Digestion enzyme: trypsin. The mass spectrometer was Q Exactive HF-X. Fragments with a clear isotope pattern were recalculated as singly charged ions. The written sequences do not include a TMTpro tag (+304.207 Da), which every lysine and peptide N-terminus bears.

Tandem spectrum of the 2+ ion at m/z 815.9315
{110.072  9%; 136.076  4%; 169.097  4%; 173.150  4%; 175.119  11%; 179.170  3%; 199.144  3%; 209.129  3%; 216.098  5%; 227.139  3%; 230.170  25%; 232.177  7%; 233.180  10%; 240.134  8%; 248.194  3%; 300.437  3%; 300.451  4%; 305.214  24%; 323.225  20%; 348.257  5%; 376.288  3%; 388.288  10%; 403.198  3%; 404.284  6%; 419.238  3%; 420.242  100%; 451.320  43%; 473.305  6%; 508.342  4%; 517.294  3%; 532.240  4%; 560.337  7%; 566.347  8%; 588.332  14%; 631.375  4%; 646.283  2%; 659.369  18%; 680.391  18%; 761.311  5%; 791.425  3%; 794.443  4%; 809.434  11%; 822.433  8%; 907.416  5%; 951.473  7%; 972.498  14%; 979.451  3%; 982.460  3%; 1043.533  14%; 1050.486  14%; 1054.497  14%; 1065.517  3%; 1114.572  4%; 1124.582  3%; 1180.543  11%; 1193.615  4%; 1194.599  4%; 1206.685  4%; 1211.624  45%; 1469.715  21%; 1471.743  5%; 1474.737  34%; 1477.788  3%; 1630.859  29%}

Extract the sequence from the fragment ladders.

Precursor m/z 815.9315, charge 2+, neutral mass 1629.848 Da.

y series, reading in from the C-terminus, initial value water plus a proton (19.018):
y1 451.320: +432.302 = K(+304.21)
y2 566.347: +115.027 = D
y3 680.391: +114.044 = N
y4 809.434: +129.043 = E
y5 972.498: +163.064 = Y
y6 1043.533: +71.035 = A
y7 1114.572: +71.039 = A
y8 1211.624: +97.052 = P
Intact peptide (MH+) less the final y ion: 419.23 = a mass that would fit D, after taking off the terminal +304.21

b ladder as read from the N-terminus, with a proton (1.007) as the base:
b1 420.242: +419.235 = a mass that would fit D, after taking off the terminal +304.21
b2 517.294: +97.052 = P
b3 588.332: +71.038 = A
b4 659.369: +71.037 = A
b5 822.433: +163.064 = Y
b6 951.473: +129.040 = E
b7 1065.517: +114.044 = N
b8 1180.543: +115.026 = D
The gap from the last b ion to the whole peptide (MH+, less water) is 432.30, which corresponds to K(+304.21)

Result: <419.235>PAAYENDK, incomplete where a mass is shown.

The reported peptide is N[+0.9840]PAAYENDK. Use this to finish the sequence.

[+304.2071]-N[+0.9840] accounts for the 419.235 gap (calc. 419.234).
Whole peptide: calculated 1629.850 Da, measured 1629.848.

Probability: 99%
Fragment annotation: 451.320 -> y1 | 566.347 -> y2 | 680.391 -> y3 | 809.434 -> y4 | 972.498 -> y5 | 1043.533 -> y6 | 1114.572 -> y7 | 1211.624 -> y8 | 420.242 -> b1 | 517.294 -> b2 | 588.332 -> b3 | 659.369 -> b4 | 822.433 -> b5 | 951.473 -> b6 | 1065.517 -> b7 | 1180.543 -> b8 | 791.425 -> y4-H2O | 1193.615 -> y8-H2O | 1194.599 -> y8-NH3 | 560.337 -> a3 | 631.375 -> a4 | 794.443 -> a5 | 1630.859 -> precursor | 169.097 -> int. PA | 240.134 -> int. PAA | 403.198 -> int. PAAY | 532.240 -> int. PAAYE | 646.283 -> int. PAAYEN | 136.076 -> imm. Y | 305.214 -> tag ion